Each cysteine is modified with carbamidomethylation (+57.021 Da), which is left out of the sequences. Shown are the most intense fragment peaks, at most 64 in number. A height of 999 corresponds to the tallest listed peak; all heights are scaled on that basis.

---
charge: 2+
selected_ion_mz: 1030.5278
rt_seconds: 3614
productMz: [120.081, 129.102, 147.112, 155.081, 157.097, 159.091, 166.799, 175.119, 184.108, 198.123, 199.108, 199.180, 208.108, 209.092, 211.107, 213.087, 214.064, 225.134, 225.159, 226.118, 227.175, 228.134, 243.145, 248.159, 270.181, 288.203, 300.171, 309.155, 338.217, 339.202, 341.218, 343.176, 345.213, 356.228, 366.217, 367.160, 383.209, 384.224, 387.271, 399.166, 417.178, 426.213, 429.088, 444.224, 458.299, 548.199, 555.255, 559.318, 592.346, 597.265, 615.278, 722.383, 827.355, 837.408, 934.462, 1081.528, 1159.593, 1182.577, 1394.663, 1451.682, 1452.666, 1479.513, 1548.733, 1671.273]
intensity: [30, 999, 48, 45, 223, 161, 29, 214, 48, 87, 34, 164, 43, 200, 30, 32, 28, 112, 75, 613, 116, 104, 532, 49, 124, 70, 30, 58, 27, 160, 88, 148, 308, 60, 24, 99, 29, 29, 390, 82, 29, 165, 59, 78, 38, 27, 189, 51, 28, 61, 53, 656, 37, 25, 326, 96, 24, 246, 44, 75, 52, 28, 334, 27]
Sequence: [+43.0058]-LINKPGPDTFPDYGDVLR (99%)
Chemical formula: C93H142N24O29; Theoretical neutral mass: 2059.0375 Da; Error: +1.7 ppm; Matched intensity: 58%; Backbone bonds with an ion: 15 of 17; Protein: Death domain-associated protein 6 (DAXX, Q9UER7); Neutral mass: 2059.041 Da; Stretches of unproven order: P7-D8, G14-D15
Annotated peaks: immonium F = 120.081 | a1+ = 129.102 | int(PG) = 155.081 | b1+ = 157.097 | y1+ = 175.119 | int(PD) = 213.087 | int(IN) = 228.134 | int(NK) = 243.145 | b2+ = 270.181 | y2+ = 288.203 | a3+ = 356.228 | b3-H2O+ = 366.217 | int(PGPD) = 367.160 | b3+ = 384.224 | y3+ = 387.271 | int(PDYGD) = 548.199 | y5+ = 559.318 | b5-NH3+ = 592.346 | int(PGPDTF) = 615.278 | y6+ = 722.383 | y7+ = 837.408 | y8+ = 934.462 | y9+ = 1081.528 | y10+ = 1182.577 | y12+ = 1394.663 | y13+ = 1451.682 | y14+ = 1548.733

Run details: Sample from Homo sapiens. Sample conditions: clinical group: histologically normal; time: adult; material: CD4+ T cells; extract: basic reversed-phase peptide fractionation; method: basic reversed-phase fractionation, LTQ Orbitrap Velos; fraction: 23. The peptides come from proteins digested with trypsin. How were the ions fragmented? By HCD.